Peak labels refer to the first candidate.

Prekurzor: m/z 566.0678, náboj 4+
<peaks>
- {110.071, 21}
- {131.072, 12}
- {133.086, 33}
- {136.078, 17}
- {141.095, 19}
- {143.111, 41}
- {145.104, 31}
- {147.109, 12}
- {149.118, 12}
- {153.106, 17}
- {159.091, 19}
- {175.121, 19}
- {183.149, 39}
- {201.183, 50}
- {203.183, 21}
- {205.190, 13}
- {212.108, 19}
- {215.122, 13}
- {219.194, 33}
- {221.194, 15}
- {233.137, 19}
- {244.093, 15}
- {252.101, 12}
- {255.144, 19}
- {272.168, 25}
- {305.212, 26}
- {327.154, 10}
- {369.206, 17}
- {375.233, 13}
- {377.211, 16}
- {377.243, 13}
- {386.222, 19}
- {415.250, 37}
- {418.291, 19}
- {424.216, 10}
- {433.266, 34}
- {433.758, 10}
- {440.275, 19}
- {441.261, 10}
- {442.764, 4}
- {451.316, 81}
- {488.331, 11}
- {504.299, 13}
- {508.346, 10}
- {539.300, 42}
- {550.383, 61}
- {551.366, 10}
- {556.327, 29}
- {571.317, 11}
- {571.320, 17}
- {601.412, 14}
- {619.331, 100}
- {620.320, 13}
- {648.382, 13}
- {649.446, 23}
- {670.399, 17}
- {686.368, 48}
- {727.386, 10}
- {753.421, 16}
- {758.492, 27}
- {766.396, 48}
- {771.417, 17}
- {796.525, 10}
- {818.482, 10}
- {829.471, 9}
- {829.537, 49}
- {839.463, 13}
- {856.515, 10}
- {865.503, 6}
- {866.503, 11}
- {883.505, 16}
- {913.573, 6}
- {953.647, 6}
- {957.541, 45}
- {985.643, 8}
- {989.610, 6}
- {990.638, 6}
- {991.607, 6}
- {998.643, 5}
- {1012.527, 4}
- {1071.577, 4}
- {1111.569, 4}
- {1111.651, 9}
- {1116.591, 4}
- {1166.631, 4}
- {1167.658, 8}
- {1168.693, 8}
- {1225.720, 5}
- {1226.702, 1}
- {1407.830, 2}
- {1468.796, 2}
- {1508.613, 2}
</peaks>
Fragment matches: y1 at 175.121, y5 at 539.300, y6 at 686.368, y11 at 1167.658, b1 at 433.266, b2 at 504.299, b3 at 619.331, b4 at 766.396, imm(H) at 110.071, tag ion at 305.212
Assignment: [iTRAQ8plex]-QADFVQTPITGIFGGHIR (0.90)
PTMs: an iTRAQ 8-plex tag on the N-terminus
Elemental formula: C96[13C]7H161N28[15N]O28
Precursor mass error: +6.6 ppm
Share of listed intensity explained: 21%
Backbone bonds with an ion: 8 of 17
Taxon: Homo sapiens
Stretches of unproven order: V5-T7, P8-I12, G14-I17

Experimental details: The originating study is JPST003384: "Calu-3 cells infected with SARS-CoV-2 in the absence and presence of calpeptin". Organism(s): Homo sapiens. The sample: strain: Calu-3; material: cells. The protease used was trypsin. Spectra were acquired on TripleTOF 5600.